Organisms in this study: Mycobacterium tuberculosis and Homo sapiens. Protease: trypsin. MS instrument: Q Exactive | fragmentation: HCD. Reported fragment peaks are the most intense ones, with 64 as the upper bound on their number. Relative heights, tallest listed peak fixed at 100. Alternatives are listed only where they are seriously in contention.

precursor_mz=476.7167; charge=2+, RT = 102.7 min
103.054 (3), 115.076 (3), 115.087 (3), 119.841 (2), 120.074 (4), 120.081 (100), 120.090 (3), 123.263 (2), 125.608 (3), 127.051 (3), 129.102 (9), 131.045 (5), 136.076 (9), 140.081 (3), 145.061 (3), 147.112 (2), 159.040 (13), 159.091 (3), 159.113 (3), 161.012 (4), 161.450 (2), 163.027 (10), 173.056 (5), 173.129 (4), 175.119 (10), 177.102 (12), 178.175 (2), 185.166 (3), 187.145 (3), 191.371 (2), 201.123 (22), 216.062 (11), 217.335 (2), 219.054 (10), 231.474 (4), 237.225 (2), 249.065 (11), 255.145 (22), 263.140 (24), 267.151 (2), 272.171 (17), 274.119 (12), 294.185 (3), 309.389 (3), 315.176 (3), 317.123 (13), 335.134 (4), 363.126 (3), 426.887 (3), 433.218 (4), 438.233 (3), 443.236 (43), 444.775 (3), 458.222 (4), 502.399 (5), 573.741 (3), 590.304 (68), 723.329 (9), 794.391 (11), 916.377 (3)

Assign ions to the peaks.
* 175.12 = y1 +R
* 272.17 = y2 +P
* 443.24 = y4 +GN
* 590.30 = y5 +F
* 794.39 = y7 +GF
* 159.04 = b1 +(carb)-D
* 216.06 = b2 +G
* 363.13 = b3 +F
* 255.15 = y2-NH3
* 131.05 = a1
* 335.13 = a3
* 120.08 = F immonium

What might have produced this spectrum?
(carb)-DGFFGNPR
Confidence: 0.90

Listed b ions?
b1, b2 and b3.

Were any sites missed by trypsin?
Zero.

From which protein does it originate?
Immunoglobulin heavy constant mu (IGHM, P01871, Homo sapiens), residues 121 to 128; number of other genes with the same peptide: 1.

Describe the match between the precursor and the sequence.
Since the calculated m/z is 476.7172, the error works out to -1.1 ppm.